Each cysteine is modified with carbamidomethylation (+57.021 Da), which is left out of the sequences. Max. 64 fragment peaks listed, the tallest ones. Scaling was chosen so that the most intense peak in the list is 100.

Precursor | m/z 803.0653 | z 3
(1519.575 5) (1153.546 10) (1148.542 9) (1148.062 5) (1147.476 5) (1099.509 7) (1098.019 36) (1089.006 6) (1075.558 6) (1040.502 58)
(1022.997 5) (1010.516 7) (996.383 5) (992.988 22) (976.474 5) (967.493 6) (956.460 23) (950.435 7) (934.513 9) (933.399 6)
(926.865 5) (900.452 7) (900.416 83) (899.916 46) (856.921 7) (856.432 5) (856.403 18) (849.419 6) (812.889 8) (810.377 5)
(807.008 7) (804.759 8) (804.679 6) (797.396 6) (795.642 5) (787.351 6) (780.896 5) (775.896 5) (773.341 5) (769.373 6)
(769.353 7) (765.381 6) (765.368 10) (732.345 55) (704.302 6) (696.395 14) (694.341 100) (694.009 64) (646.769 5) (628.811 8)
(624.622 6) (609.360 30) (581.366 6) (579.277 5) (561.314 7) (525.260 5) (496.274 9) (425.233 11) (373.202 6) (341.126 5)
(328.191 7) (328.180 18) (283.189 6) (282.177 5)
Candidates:
- IVDPAISSSGPAGSYRPYDEGLR	probable
Calculated monoisotopic mass: 2406.1816 Da; Error: -3.1 ppm; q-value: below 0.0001; Source protein: Lysosomal alpha-glucosidase (GAA, P10253); Residues: 441-463; Measured neutral mass: 2406.174 Da
Assignments:
b3 328.191
b4 425.233
b5 496.274
a6 581.366
b6 609.360
y20^3+ 694.009
y20^3+ isotope 694.341
b7 696.395
y13-NH3^2+ 732.345
y22^3+ 765.368
y14^2+ 769.373
parent-NH3^3+ 797.396
y15^2+ 812.889
y7 849.419
y16^2+ 856.403
y17^2+ 899.916
y17^2+ isotope 900.416
y18^2+ 956.460
b20-H2O^2+ 1022.997
y20^2+ 1040.502
y21-H2O^2+ 1089.006
y21^2+ 1098.019

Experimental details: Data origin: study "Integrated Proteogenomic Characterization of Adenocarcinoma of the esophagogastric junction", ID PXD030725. Organism: Homo sapiens. Conditions of this sample: material: esophagogastric junction tissue. Cleaved with trypsin. The peptides were measured on autoflex.